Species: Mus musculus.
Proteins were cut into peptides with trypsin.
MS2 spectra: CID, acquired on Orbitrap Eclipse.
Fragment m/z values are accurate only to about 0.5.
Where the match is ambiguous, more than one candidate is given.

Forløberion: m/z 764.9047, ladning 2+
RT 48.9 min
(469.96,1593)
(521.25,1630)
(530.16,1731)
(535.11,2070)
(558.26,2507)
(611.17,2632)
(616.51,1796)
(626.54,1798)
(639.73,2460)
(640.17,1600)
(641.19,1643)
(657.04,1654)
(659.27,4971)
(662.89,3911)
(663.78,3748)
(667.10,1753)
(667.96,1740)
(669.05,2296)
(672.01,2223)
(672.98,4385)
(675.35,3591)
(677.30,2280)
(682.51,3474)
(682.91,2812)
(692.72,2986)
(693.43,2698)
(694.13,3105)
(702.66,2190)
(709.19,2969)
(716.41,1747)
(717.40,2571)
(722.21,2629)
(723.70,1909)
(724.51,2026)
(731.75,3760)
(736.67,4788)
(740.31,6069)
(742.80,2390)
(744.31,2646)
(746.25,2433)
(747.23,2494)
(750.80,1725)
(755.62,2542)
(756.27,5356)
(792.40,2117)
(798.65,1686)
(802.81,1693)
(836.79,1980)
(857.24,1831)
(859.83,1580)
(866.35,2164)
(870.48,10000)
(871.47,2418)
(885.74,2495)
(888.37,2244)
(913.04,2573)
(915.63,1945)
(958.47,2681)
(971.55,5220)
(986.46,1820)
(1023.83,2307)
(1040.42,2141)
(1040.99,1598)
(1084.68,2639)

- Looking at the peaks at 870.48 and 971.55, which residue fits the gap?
  The difference is 101.07, which corresponds to threonine (T), residue mass 101.05.

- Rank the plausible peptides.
  1. AMLELTPEEVIQR [secure, 98%]

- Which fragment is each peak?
  b5 558.26 | b6 659.27 | y7 870.48 | y7 13C 871.47 | y8 971.55 | y9 1084.68